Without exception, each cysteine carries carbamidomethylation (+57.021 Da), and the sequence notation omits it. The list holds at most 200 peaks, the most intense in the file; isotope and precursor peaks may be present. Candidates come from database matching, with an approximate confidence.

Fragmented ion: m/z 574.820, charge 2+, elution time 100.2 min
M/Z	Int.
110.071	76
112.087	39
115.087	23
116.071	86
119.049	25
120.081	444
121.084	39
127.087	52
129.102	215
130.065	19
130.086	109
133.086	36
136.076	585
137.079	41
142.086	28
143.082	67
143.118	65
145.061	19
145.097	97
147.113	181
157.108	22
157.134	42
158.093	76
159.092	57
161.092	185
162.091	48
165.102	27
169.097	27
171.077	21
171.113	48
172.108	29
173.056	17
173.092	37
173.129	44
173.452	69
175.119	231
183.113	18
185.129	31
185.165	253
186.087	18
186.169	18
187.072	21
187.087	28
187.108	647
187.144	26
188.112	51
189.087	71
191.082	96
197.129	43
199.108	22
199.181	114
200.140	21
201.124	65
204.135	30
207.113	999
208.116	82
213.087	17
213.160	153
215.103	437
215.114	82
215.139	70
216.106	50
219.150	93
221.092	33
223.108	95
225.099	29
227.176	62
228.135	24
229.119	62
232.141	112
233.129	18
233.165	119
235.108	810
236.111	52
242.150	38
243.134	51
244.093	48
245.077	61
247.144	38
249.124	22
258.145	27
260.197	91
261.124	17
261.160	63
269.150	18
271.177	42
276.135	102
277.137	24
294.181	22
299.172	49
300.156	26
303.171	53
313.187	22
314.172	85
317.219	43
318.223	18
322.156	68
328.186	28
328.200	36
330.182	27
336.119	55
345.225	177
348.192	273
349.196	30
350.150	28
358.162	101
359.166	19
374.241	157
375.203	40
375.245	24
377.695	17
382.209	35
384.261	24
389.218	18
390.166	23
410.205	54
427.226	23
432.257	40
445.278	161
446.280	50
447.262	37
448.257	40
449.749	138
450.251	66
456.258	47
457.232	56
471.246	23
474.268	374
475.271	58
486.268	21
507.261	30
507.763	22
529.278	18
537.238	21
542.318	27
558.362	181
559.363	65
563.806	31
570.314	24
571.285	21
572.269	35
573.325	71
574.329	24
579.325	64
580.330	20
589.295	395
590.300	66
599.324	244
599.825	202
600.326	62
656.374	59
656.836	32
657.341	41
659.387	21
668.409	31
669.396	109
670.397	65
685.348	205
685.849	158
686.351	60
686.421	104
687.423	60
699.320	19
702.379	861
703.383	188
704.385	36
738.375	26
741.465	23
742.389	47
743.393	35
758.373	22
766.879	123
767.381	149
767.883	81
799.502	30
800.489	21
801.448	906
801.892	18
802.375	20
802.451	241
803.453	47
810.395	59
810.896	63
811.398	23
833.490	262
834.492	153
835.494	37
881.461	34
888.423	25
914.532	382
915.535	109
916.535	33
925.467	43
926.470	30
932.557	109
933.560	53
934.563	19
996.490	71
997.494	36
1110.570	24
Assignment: SFIVLDEIGR (very high)
Molecular formula: C52H85N13O16
Monoisotopic mass: 1147.6237 Da
Cleavages seen: 8 of 9
Species: Fusobacterium nucleatum
Observed mass: 1147.625 Da
Stretches of unproven order: S1-F2
Fragment annotation:
112.087,immonium R-NH3
120.081,immonium F
121.084,immonium F isotope
143.118,internal-IG-CO
157.108,y1-H2O
158.093,y1-NH3
171.113,internal-IG
175.119,y1
185.165,internal-IV-CO
186.169,internal-IV-CO isotope
201.124,internal-LD-CO
207.113,a2
208.116,a2 isotope
213.160,internal-IV
215.114,y2-NH3
215.139,internal-EI-CO
229.119,internal-LD
232.141,y2
233.165,internal-FI-CO
235.108,b2
236.111,b2 isotope
243.134,internal-EI
245.077,internal-DE
261.160,internal-FI
300.156,internal-EIG
328.186,internal-VLD
328.200,y3-NH3
330.182,b3-H2O
345.225,y3
348.192,b3
349.196,b3 isotope
358.162,internal-LDE
359.166,internal-LDE isotope
447.262,b4
456.258,y4-H2O
457.232,internal-VLDE
471.246,internal-LDEI
474.268,y4
475.271,y4 isotope
571.285,y5-H2O
572.269,y5-NH3
589.295,y5
590.300,y5 isotope
685.348,y6-NH3
686.351,y6-NH3 isotope
702.379,y6
703.383,y6 isotope
704.385,y6 2nd isotope
801.448,y7
802.451,y7 isotope
803.453,y7 2nd isotope
914.532,y8
915.535,y8 isotope
916.535,y8 2nd isotope

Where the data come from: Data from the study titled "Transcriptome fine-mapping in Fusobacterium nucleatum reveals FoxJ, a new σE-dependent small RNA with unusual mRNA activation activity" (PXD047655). The sample was sourced from Fusobacterium nucleatum subsp. nucleatum ATCC 23726. Conditions of this sample: strain: ATCC 23726; material: cells; genome: NZ_CP028109.1. Protease used: trypsin. The peptide ions were fragmented by HCD; the mass spectrometer was Orbitrap Fusion.